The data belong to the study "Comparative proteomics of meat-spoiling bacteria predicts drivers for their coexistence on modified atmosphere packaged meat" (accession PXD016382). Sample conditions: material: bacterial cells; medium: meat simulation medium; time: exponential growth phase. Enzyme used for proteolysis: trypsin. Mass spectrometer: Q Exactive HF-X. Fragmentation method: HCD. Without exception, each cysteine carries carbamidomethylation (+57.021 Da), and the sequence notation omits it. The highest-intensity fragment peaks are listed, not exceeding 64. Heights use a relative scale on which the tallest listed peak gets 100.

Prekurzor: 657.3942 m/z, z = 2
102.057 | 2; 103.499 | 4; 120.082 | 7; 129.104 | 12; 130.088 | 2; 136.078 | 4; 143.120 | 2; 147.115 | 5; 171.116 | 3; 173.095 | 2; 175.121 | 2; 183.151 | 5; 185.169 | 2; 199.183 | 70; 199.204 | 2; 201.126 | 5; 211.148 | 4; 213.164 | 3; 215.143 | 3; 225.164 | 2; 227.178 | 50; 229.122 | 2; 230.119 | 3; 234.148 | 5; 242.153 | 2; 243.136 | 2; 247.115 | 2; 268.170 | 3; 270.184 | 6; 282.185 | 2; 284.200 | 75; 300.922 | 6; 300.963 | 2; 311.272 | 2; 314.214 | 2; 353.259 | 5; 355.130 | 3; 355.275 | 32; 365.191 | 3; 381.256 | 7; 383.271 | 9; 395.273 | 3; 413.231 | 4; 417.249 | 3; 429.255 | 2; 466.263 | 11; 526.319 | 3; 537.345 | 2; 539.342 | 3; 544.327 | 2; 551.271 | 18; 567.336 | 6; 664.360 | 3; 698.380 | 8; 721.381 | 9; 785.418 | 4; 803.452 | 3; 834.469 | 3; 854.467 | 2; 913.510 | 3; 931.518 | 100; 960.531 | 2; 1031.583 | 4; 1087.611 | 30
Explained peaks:
y1-18	129.104
y1-17	130.088
int. IG-28	143.120
y1	147.115
int. IG	171.116
int. PL-28	183.151
a2	199.183
int. PL	211.148
b2	227.178
y2	234.148
int. PLG	268.170
int. IGV	270.184
b3	284.200
a4	355.275
y3	365.191
int. PLGI	381.256
b4	383.271
y8^2	466.263
y4	551.271
int. PLGIW	567.336
y5	664.360
int. PLGIWM	698.380
y6	721.381
y7	834.469
y8-18	913.510
y8	931.518
y10	1087.611
Peptide matches: {"IIGVPLGIWMSK": "near certain"}
Theoretical neutral mass: 1312.7577 Da; Backbone bonds with an ion: 10 of 11; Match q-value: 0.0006; From protein: Proline/glycine betaine ABC transporter permease (RAK27_16965, A0AAW9K947); Residues: 109-120